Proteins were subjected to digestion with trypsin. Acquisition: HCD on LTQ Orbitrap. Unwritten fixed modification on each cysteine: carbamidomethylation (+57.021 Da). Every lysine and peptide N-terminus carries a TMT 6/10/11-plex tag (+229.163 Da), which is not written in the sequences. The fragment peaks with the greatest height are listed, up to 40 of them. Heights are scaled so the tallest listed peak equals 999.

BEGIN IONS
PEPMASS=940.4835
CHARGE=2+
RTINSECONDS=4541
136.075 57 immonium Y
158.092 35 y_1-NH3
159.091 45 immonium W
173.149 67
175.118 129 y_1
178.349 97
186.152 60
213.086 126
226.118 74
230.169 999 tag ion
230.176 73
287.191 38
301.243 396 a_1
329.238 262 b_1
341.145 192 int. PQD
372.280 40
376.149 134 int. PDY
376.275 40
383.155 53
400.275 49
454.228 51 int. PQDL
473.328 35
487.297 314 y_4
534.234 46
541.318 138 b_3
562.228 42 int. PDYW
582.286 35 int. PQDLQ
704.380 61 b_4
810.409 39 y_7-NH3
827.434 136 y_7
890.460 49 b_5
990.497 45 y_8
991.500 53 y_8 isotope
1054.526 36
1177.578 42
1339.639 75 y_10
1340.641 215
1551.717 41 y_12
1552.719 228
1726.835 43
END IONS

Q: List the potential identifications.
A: VPDYWYPQDLQAR (confident, 99%)

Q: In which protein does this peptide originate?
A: Glutathione S-transferase theta-1 (GSTT1, P30711, Homo sapiens), residues 80 to 92.

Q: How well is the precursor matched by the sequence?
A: The m/z calculates to 940.4806, so the error is +3.0 ppm.